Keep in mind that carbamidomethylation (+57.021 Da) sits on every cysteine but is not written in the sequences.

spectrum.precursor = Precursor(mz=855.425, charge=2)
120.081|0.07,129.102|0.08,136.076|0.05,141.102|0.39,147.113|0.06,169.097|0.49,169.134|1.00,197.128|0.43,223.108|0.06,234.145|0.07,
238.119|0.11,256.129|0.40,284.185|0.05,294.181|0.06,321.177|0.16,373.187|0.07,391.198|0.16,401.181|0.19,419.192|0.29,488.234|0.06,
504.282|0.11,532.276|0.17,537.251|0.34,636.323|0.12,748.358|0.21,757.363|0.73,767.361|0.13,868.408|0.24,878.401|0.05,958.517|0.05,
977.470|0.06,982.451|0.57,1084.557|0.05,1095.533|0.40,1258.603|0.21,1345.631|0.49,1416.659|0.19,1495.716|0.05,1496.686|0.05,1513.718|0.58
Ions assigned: 147.113 y1, 234.145 y2, 321.177 y3, 537.251 y5, 636.323 y6, 767.361 y7, 868.408 y8, 982.451 y9, 1095.533 y10, 1258.603 y11, 1345.631 y12, 1416.659 y13, 1513.718 y14, 757.363 y14^2+, 197.128 b2, 294.181 b3, 129.102 y1-18, 1495.716 y14-18, 1496.686 y14-17, 748.358 y14-18^2+, 169.134 a2, 141.102 internal PA-28, 169.097 internal PA, 238.119 internal PAS-18, 256.129 internal PAS, 391.198 internal YIN, 419.192 internal PASY, 532.276 internal PASYI, 136.076 immonium Y
Proposed peptides:
1. PVPASYINTMVSESSK 0.99
Monoisotopic mass: 1708.8342 Da | Intensity explained: 91% | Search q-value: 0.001 | From protein: Hydrolase, alpha/beta fold family (MXAN_0201, Q1DFU0) | Residues: 210-225

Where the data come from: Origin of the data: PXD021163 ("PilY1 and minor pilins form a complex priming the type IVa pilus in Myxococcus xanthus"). The specimen is from Myxococcus xanthus DK 1622. The sample: strain: DK1622 derivative. Protein digestion was performed with trypsin. Which instrument? Q Exactive.